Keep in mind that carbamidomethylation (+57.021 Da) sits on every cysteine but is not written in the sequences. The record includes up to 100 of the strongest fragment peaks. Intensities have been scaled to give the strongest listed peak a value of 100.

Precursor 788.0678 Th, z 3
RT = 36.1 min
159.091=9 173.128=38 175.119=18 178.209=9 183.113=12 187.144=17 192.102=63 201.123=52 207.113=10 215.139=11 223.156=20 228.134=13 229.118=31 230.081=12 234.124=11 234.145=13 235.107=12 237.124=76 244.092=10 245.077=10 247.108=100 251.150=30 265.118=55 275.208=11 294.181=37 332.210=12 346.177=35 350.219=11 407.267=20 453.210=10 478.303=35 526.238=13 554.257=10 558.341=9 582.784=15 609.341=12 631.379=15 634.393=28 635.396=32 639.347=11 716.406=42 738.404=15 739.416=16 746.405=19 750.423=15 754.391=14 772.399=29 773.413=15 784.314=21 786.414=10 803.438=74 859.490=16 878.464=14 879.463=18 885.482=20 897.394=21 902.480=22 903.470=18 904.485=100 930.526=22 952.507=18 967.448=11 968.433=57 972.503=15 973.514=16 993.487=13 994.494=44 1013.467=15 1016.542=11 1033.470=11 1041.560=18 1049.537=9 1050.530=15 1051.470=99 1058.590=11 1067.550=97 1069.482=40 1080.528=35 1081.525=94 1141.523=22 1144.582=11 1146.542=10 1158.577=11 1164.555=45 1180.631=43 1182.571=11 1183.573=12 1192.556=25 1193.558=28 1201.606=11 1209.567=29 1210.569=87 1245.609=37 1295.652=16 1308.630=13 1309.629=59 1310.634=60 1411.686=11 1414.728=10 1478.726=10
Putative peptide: DSIHTDDLATIIYTSGTTGRPK (almost certain, 99%)
Modifications: none
Precursor mass error: +0.1 ppm
Intensity explained: 29%
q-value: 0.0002
Species: Flavobacterium johnsoniae
Explained peaks:
558.341 → y5
716.406 → y7
803.438 → y8
904.485 → y9
1067.550 → y10
1180.631 → y11
453.210 → b4
554.257 → b5
784.314 → b7
897.394 → b8
968.433 → b9
1069.482 → b10
1182.571 → b11
1295.652 → b12
786.414 → y8-NH3
1049.537 → y10-H2O
1050.530 → y10-NH3
1051.470 → b10-H2O
526.238 → b10-H2O++
1164.555 → b11-H2O
582.784 → b11-H2O++
1183.573 → b11 M+1

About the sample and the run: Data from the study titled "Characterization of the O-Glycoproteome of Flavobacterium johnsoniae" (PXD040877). Organism: Flavobacterium johnsoniae UW101. Proteins were proteolysed with trypsin. Recorded on Orbitrap Fusion Lumos.